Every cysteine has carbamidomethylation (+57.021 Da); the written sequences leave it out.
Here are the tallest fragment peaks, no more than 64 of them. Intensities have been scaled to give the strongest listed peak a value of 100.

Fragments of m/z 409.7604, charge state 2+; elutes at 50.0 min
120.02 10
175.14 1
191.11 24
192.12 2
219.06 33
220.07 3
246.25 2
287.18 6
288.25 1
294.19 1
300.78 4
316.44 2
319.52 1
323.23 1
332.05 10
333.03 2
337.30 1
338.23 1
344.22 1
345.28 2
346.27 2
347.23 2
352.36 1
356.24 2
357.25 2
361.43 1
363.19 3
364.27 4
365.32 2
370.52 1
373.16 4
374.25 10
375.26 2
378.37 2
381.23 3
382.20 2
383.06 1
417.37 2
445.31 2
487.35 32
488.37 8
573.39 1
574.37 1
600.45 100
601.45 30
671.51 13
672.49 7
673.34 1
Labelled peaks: y2 +VK at 246.25, y3 +Q at 374.25, y4 +L at 487.35, y5 +L at 600.45, y5^2 at 300.78, y6 +A at 671.51, b2 +FA at 219.06, b3 +L at 332.05, b4 +L at 445.31, y3-H2O at 356.24, y3-NH3 at 357.25, a2 at 191.11, y3 M+1 at 375.26, y4 M+1 at 488.37, y5 M+1 at 601.45
What it could be:
  FALLQVK 99%
Calculated mass: 817.5062 Da
Explained intensity: 78%
From protein: Sterol 14-alpha demethylase (CYP51, Q7Z1V1)
Protein's organism: Trypanosoma cruzi
Precursor neutral mass: 817.506 Da
Order taken from the database: V6-K7

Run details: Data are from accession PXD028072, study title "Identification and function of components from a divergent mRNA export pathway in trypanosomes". Sample: Trypanosoma cruzi Dm28c. Sample conditions: strain: Dm28c; treatment: pull-down bait TcSub2. The proteins had been digested by trypsin. Instrument: LTQ Orbitrap XL ETD. Fragment m/z values are accurate only to about 0.5.